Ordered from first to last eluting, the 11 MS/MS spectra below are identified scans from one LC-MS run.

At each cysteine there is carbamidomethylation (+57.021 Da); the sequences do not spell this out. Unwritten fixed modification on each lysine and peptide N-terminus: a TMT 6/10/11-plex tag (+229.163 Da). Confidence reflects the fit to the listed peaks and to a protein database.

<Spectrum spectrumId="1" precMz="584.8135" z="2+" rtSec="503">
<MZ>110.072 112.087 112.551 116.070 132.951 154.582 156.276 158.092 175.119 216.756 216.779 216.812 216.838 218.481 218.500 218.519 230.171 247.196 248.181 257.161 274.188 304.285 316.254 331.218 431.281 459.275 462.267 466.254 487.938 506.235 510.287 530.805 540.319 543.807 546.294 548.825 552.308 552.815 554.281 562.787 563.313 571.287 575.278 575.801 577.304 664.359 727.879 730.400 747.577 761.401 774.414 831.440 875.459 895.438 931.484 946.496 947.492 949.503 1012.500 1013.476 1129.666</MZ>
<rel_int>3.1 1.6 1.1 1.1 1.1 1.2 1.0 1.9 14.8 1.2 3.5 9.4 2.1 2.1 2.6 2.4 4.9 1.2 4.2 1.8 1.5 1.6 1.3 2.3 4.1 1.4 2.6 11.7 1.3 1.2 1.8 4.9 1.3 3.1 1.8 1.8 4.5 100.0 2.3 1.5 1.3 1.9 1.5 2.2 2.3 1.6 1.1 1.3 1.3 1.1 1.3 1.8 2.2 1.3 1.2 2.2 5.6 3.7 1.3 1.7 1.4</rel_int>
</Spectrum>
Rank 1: TQM[Oxidation]TSTVR
Confidence: probable, 90%
Not ruled out: nothing close
Monoisotopic mass: 1167.6121 Da; Matched intensity: 56%; Backbone bonds with an ion: 6 of 7
Assignments: y1 = 175.119 | y2 = 274.188 | y4 = 462.267 | y5 = 563.313 | b1 = 331.218 | b2 = 459.275 | b6 = 895.438 | y1-NH3 = 158.092 | y2-NH3 = 257.161 | y7-CH4SO = 774.414 | b6-CH4SO = 831.440 | a2 = 431.281 | p-CH4SO++ = 552.815 | immonium R-NH3 = 112.087 | tag ion = 230.171

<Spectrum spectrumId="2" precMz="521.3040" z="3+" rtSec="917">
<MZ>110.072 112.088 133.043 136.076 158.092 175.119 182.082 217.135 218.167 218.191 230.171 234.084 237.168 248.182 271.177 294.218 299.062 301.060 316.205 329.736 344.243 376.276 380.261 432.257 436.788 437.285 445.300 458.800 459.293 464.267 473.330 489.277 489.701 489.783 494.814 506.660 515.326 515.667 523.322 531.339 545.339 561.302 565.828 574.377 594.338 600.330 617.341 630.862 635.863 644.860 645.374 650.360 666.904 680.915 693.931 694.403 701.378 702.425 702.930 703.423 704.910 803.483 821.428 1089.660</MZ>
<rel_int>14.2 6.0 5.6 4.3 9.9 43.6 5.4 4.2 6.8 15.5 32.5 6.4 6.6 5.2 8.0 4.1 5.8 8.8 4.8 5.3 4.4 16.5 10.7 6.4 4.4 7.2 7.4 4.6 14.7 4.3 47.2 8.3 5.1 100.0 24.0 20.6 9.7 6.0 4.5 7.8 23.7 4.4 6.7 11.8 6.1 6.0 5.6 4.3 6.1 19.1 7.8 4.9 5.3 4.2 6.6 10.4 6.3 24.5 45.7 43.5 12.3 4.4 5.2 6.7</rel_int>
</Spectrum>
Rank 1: VKGEEEGTVR
Confidence: confident, 99%
Not ruled out: nothing close
Monoisotopic mass: 1560.8877 Da; Matched intensity: 20%; Backbone bonds with an ion: 7 of 9
Assignments: y1 = 175.119 | y4 = 432.257 | y5 = 561.302 | y9++ = 617.341 | b4++ = 436.788 | b6++ = 565.828 | b7++ = 594.338 | b8++ = 644.860 | b9++ = 694.403 | y1-NH3 = 158.092 | b8-H2O++ = 635.863 | immonium R-NH3 = 112.088 | tag ion = 230.171

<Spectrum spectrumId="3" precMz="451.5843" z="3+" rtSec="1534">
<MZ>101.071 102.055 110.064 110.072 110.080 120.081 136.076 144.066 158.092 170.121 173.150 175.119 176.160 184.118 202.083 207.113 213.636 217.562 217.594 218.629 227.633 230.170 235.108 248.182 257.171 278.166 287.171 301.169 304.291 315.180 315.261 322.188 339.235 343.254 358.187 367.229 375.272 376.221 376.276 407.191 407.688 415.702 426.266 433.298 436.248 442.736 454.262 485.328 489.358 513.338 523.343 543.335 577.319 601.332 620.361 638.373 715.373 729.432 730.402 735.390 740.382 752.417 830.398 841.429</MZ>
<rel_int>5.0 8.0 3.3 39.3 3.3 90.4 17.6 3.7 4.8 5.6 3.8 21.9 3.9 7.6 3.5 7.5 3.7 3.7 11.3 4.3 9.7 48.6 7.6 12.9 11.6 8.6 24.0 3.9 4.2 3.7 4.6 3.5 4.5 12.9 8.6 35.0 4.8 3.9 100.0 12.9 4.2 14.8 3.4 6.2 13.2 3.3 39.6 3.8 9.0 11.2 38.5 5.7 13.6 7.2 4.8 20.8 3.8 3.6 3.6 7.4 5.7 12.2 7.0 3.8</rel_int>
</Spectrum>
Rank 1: HSFNDFK
Confidence: confident, 99%
Not ruled out: nothing close
Monoisotopic mass: 1351.7290 Da; Matched intensity: 67%; Backbone bonds with an ion: 6 of 6
Assignments: y1 = 376.276 | y2 = 523.343 | y3 = 638.373 | y4 = 752.417 | b1 = 367.229 | b1++ = 184.118 | b2 = 454.262 | b2++ = 227.633 | b3 = 601.332 | b3++ = 301.169 | b4 = 715.373 | b4++ = 358.187 | b5 = 830.398 | b5++ = 415.702 | y3-H2O = 620.361 | y4-NH3 = 735.390 | b2-H2O = 436.248 | b2-H2O++ = 218.629 | b5-NH3++ = 407.191 | a1 = 339.235 | a2 = 426.266 | internal-SF-CO = 207.113 | internal-SF = 235.108 | immonium H = 110.072 | immonium F = 120.081 | tag ion = 230.170

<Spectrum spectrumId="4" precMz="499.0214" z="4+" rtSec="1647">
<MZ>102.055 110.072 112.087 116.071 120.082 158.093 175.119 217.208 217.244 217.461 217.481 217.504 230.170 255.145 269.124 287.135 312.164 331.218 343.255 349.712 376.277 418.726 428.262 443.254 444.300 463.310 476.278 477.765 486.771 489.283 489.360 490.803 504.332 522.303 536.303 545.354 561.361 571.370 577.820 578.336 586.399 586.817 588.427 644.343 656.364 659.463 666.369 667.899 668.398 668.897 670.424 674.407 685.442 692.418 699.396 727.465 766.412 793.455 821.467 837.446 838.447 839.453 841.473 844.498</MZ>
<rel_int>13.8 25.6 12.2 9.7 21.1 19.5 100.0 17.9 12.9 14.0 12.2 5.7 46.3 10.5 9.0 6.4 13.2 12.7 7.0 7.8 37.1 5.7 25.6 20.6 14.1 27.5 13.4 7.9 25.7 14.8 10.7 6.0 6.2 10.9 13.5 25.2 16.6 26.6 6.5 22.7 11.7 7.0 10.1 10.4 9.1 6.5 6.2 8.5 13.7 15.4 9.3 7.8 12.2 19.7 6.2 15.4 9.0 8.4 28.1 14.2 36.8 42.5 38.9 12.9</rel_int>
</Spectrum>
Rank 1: RDGVLDSVTDQDSK
Confidence: confident, 99%
Not ruled out: nothing close
Monoisotopic mass: 1992.0529 Da; Matched intensity: 21%; Backbone bonds with an ion: 7 of 13
Assignments: y1 = 376.277 | y2 = 463.310 | y3 = 578.336 | b6++ = 443.254 | b7++ = 486.771 | b8++ = 536.303 | b10++ = 644.343 | b7-H2O++ = 477.765 | b9-H2O++ = 577.820 | immonium R-NH3 = 112.087 | tag ion = 230.170

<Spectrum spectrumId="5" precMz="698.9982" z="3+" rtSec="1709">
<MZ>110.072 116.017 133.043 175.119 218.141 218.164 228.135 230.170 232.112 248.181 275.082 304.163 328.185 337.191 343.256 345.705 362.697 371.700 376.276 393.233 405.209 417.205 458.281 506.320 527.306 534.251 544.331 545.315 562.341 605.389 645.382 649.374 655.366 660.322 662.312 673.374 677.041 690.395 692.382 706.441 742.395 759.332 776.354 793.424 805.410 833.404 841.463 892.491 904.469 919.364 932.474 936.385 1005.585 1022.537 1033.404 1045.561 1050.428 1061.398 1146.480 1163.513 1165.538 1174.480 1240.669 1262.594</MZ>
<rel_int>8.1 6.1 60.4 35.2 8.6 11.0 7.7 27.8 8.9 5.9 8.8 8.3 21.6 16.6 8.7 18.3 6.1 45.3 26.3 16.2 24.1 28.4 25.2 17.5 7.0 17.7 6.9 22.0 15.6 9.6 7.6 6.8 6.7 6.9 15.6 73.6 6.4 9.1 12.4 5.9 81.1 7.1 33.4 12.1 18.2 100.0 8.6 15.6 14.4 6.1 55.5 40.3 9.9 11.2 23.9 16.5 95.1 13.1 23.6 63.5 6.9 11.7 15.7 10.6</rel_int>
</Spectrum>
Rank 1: LDSQCVLNCNQETER
Confidence: confident, 99%
Not ruled out: nothing close
Monoisotopic mass: 2093.9673 Da; Matched intensity: 61%; Backbone bonds with an ion: 14 of 14
Assignments: y1 = 175.119 | y2 = 304.163 | y3 = 405.209 | y4 = 534.251 | y5 = 662.312 | y6 = 776.354 | y7 = 936.385 | y8 = 1050.428 | y9 = 1163.513 | b1 = 343.256 | b2 = 458.281 | b3 = 545.315 | b4 = 673.374 | b5 = 833.404 | b6 = 932.474 | b7 = 1045.561 | y6-NH3 = 759.332 | y7-NH3 = 919.364 | y8-NH3 = 1033.404 | y9-NH3 = 1146.480 | b3-H2O = 527.306 | b4-H2O = 655.366 | a4 = 645.382 | a5 = 805.410 | internal-LN = 228.135 | internal-NC = 275.082 | immonium C(cam) = 133.043 | tag ion = 230.170
Likely also present: YIVTGSGDK (2+, m/z 699.41): y1 = 376.276 | b2 = 506.320 | b3 = 605.389 | y5 = 692.382 | y6 = 793.424 | y7 = 892.491 | y8 = 1005.585 | b8 = 1022.537

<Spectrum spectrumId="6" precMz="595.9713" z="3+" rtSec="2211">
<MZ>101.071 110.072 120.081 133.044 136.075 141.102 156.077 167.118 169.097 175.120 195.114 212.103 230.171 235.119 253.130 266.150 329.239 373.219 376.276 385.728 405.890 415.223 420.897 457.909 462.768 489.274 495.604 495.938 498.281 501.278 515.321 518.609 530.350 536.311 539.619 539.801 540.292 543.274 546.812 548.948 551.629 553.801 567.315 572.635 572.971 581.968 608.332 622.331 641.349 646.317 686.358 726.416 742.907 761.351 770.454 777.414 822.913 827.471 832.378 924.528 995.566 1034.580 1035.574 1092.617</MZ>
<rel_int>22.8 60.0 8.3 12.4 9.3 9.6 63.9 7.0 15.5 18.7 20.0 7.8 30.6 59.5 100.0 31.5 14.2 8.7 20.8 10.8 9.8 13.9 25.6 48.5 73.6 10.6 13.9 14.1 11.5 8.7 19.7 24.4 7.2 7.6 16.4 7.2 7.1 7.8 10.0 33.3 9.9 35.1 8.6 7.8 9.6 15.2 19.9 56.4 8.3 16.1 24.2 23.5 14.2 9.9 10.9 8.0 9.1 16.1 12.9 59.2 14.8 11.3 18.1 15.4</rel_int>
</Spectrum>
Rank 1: VWPNVEADGSEPTR
Confidence: probable, 90%
Not ruled out: nothing close
Monoisotopic mass: 1784.8896 Da; Matched intensity: 12%; Backbone bonds with an ion: 8 of 13
Assignments: y1 = 175.120 | y3 = 373.219 | y6 = 646.317 | y7 = 761.351 | y8 = 832.378 | b1 = 329.239 | b2 = 515.321 | b4 = 726.416 | tag ion = 230.171

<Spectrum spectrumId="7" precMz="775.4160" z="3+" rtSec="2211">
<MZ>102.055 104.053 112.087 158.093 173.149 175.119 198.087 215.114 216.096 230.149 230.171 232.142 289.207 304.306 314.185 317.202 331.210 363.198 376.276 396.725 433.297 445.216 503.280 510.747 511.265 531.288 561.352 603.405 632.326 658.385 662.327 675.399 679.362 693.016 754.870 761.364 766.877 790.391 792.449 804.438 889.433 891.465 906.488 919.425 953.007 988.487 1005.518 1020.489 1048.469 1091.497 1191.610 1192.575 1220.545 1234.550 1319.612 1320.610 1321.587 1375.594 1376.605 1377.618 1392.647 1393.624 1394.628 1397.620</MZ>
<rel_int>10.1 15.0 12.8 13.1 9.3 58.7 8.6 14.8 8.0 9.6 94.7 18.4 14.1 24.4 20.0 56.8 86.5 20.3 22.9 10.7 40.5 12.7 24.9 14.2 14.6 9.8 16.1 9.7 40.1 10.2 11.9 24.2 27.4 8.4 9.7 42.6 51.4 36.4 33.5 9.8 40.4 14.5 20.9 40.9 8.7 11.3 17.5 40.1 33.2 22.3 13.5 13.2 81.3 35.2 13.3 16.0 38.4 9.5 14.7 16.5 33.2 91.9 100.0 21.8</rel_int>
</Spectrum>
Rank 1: TYNALNNLSVNSENQGK
Confidence: confident, 99%
Not ruled out: nothing close
Monoisotopic mass: 2323.2174 Da; Matched intensity: 21%; Backbone bonds with an ion: 11 of 16
Assignments: y1 = 376.276 | y2 = 433.297 | y3 = 561.352 | y4 = 675.399 | y5 = 804.438 | y6 = 891.465 | y7 = 1005.518 | y9 = 1191.610 | b4 = 679.362 | b5 = 792.449 | b6 = 906.488 | y7-NH3 = 988.487 | b4-NH3 = 662.327 | immonium E = 102.055 | tag ion = 230.171

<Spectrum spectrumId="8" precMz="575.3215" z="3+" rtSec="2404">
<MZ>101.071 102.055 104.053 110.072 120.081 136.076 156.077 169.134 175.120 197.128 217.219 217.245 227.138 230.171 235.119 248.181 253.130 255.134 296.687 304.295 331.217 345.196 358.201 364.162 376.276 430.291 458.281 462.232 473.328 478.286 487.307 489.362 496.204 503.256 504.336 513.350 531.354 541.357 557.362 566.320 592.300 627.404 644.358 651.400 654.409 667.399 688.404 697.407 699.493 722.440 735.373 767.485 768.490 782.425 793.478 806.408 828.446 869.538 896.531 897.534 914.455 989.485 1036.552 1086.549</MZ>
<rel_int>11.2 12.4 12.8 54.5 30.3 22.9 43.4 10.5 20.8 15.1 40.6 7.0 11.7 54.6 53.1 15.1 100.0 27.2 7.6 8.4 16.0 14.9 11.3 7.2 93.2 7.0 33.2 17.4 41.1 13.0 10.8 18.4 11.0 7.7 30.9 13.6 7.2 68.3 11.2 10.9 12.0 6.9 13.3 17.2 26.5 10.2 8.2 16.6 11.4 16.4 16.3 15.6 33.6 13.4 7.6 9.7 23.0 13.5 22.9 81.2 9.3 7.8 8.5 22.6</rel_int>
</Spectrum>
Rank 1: TPLPPGEDIIASER
Confidence: probable, 90%
Not ruled out: nothing close
Monoisotopic mass: 1722.9355 Da; Matched intensity: 19%; Backbone bonds with an ion: 7 of 13
Assignments: y1 = 175.120 | y4 = 462.232 | y6 = 688.404 | y9 = 989.485 | y10 = 1086.549 | y11++ = 592.300 | b1 = 331.217 | b3 = 541.357 | b8 = 1036.552 | y8-H2O = 914.455 | a3 = 513.350 | immonium E = 102.055 | tag ion = 230.171

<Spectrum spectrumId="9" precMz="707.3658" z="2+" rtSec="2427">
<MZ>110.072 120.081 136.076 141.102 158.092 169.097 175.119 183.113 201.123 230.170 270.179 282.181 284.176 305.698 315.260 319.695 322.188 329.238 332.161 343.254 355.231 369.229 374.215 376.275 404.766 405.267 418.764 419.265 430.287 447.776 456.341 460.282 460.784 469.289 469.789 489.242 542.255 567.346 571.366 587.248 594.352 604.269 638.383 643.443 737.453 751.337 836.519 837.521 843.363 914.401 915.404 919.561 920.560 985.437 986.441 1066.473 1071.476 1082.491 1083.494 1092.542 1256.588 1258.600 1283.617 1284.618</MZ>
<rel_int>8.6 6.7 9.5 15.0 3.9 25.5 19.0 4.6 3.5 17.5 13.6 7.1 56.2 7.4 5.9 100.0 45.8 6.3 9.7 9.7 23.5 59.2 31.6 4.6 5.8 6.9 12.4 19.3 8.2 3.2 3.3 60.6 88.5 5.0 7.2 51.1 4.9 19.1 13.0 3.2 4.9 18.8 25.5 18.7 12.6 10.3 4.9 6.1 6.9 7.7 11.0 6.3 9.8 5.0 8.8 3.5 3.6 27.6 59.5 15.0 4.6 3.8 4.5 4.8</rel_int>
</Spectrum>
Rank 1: IIDYNEDFR
Confidence: probable, 90%
Not ruled out: nothing close
Monoisotopic mass: 1412.7139 Da; Matched intensity: 15%; Backbone bonds with an ion: 5 of 8
Assignments: y1 = 175.119 | y2 = 322.188 | y6 = 843.363 | y8 = 1071.476 | b1 = 343.254 | b2 = 456.341 | b3 = 571.366 | b7 = 1092.542 | y1-NH3 = 158.092 | a1 = 315.260 | immonium F = 120.081 | immonium Y = 136.076 | tag ion = 230.170

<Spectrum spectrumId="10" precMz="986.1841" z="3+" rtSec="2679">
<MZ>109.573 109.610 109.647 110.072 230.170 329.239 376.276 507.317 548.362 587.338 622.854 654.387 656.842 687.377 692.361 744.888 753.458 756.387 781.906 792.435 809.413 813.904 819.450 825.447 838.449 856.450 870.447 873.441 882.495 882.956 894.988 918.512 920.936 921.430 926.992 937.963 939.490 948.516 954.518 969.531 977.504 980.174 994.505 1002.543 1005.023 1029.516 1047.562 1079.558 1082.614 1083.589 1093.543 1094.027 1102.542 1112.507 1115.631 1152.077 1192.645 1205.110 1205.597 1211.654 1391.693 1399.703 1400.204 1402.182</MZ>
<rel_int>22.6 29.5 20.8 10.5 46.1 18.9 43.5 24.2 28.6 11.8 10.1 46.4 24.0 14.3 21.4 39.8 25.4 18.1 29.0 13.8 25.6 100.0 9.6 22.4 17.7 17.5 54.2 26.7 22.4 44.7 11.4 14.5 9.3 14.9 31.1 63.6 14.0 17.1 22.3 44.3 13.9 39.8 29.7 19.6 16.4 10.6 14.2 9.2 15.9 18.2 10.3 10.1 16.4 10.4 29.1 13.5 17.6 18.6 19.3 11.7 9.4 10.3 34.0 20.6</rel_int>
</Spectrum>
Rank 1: VQYEEVAEKDDLMGVEDTAK
Confidence: probable, 90%
Not ruled out: nothing close
Monoisotopic mass: 2955.5356 Da; Matched intensity: 24%; Backbone bonds with an ion: 9 of 19
Assignments: y1 = 376.276 | y3 = 548.362 | y5 = 792.435 | y7 = 948.516 | y8 = 1079.558 | y9 = 1192.645 | b1 = 329.239 | b6 = 977.504 | b10++ = 825.447 | b11++ = 882.956 | b12++ = 939.490 | b13++ = 1005.023 | b17++ = 1205.110 | p-H2O+++ = 980.174 | tag ion = 230.170
Likely also present: KQQNESAEDEQELSEVFMK (3+, m/z 986.18): y2 = 507.317 | y3 = 654.387 | y4 = 753.458 | y5 = 882.495 | y6 = 969.531 | y7 = 1082.614 | y8 = 1211.654

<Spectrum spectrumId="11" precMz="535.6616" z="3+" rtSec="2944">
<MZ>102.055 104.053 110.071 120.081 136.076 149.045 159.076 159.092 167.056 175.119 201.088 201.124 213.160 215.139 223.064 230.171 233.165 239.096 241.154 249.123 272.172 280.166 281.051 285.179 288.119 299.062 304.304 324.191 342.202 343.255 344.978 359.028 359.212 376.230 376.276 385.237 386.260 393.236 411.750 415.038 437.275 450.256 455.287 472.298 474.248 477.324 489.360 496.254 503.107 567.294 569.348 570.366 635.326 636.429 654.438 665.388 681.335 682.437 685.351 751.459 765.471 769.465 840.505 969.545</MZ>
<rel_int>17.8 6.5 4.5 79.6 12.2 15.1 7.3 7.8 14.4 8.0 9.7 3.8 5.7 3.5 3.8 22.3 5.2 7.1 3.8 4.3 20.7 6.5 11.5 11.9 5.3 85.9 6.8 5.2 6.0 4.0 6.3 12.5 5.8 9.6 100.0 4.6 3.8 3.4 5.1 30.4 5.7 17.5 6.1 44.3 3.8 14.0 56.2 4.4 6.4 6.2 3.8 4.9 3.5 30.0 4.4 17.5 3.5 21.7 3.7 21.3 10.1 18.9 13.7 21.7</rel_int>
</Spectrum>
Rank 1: ELPLSAEFLK
Confidence: confident, 99%
Not ruled out: nothing close
Monoisotopic mass: 1603.9591 Da; Matched intensity: 53%; Backbone bonds with an ion: 9 of 9
Assignments: y1 = 376.276 | y2 = 489.360 | y3 = 636.429 | y4 = 765.471 | b1 = 359.212 | b2 = 472.298 | b3 = 569.348 | b4 = 682.437 | b5 = 769.465 | b6 = 840.505 | b7 = 969.545 | b5-H2O = 751.459 | a4 = 654.438 | internal-SA = 159.076 | internal-AE = 201.088 | internal-LS = 201.124 | internal-SAE = 288.119 | immonium E = 102.055 | immonium F = 120.081 | tag ion = 230.171

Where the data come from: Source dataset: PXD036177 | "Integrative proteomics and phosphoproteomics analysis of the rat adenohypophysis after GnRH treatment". Taxon: Rattus norvegicus. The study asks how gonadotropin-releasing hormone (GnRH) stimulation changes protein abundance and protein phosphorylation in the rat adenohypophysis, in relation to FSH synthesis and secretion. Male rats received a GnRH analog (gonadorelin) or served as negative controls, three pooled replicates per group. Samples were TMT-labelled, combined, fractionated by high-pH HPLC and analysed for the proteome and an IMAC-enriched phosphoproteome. Cleavage enzyme: trypsin. Setup: Q Exactive HF, HCD.